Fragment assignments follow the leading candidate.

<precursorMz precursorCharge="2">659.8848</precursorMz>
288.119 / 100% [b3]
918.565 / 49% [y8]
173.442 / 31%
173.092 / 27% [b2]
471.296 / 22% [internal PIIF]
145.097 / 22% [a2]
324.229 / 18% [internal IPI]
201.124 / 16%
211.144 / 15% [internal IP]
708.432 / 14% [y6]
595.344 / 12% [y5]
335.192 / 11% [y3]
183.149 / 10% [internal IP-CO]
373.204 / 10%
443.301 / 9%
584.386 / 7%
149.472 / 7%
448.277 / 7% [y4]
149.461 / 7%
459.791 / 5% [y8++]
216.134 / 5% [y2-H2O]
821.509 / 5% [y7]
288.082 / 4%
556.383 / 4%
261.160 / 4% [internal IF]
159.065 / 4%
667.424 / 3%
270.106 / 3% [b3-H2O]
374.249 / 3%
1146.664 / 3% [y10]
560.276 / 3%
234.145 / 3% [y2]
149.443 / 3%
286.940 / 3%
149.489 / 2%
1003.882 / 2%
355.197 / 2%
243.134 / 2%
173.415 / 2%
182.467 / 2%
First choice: TADIPIIFITSK
Match confidence: confident, 99%
Molecular formula: C62H103N13O18
Intensity explained: 72%
Backbone bonds with an ion: 9 of 11
Protein: Stage 0 sporulation protein A homolog (CD630_05370, Q188Y2)
Location: 78-89
Protein's organism: Clostridioides difficile
Observed mass: 1317.755 Da
Residues the ladder does not order: T1-A2, S11-K12

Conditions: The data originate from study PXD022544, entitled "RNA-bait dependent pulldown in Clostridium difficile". Sample from Clostridioides difficile 630. Digestion protease: trypsin. Instrument: Orbitrap Fusion, HCD.